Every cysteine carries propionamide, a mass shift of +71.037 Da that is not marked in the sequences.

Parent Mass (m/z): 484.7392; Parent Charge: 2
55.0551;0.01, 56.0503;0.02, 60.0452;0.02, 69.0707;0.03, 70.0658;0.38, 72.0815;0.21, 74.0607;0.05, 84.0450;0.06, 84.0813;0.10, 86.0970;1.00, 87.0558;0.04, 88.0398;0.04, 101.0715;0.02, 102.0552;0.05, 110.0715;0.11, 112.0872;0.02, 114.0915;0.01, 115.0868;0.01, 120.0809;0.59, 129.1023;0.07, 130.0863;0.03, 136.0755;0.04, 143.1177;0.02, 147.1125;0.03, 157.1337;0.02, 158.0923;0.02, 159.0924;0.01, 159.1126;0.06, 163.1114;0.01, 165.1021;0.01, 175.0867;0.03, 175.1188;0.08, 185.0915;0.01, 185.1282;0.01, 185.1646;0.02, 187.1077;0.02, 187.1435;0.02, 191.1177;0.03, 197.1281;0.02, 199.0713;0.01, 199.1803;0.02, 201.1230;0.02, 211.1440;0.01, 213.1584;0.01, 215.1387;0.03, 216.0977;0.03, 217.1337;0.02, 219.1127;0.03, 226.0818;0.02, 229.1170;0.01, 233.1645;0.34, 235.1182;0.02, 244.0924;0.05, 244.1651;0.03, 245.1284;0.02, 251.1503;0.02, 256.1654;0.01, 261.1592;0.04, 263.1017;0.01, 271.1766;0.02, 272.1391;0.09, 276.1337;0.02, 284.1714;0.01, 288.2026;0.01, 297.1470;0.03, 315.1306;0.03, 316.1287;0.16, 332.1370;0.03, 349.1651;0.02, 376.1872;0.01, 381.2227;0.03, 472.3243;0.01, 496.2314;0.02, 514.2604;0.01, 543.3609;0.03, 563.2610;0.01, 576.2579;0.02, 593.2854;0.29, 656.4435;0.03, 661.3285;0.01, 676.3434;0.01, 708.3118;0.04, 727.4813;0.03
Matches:
- FIDPFCR | 90%
Elemental formula: C45H65N11O11S; Theoretical neutral mass: 967.4586 Da; Precursor error: +5.4 ppm; Cleavages seen: 5 of 6; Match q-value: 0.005; Precursor neutral mass: 967.464 Da
Fragment matches: Imm-P = 70.07; Imm-L/I = 86.10; Imm-D = 88.04; Imm-R-NH3 = 112.09; Imm-F = 120.08; y1-NH3 = 158.09; y1 = 175.12; ID-CO internal = 201.12; PF-CO internal = 217.13; ID internal = 229.12; a2 = 233.16; PF internal = 245.13; b2 = 261.16; y4²⁺ = 297.15; y2-NH3 = 332.14; y2 = 349.17; b3 = 376.19; y3 = 496.23; y4-NH3 = 576.26; y4 = 593.29; y5 = 708.31

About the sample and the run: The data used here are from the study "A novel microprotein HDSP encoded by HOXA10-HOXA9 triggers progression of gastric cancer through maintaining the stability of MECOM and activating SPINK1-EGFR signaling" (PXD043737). Sample organism: Homo sapiens. The digestion used trypsin. The spectra come from Q Exactive HF, and fragmentation was by HCD.